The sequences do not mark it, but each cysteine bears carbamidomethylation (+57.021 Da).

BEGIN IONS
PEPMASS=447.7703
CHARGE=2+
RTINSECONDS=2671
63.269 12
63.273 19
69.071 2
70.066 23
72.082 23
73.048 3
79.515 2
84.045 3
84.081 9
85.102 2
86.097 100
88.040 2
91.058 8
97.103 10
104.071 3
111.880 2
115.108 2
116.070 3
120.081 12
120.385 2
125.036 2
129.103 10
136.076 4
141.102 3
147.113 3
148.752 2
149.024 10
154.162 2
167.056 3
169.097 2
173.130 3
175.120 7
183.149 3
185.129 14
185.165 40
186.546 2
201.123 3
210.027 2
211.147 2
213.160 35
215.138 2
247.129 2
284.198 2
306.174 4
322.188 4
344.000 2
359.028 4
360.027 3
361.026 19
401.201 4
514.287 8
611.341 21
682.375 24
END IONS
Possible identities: {"IVAPLTDR(+10)": 0.98}
Modified residues: a heavy SILAC label on R8; Chemical formula: C33[13C]6H69N7[15N]4O12; Monoisotopic mass: 893.5210 Da; Error: +5.7 ppm; Matched intensity: 63%; Bond coverage: 5 of 7
Annotation: 70.066 [immonium P]; 72.082 [immonium V]; 86.097 [immonium L/I]; 88.040 [immonium D]; 141.102 [int AP-CO]; 169.097 [int AP]; 183.149 [int PL-CO]; 185.129 [y1]; 185.165 [a2]; 211.147 [int PL]; 213.160 [b2]; 215.138 [int LT]; 284.198 [b3]; 306.174 [y5++]; 401.201 [y3]; 514.287 [y4]; 611.341 [y5]; 682.375 [y6]

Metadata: The protein sample was treated with trypsin for digestion. Fragment spectra were generated by HCD and measured on Q Exactive Plus.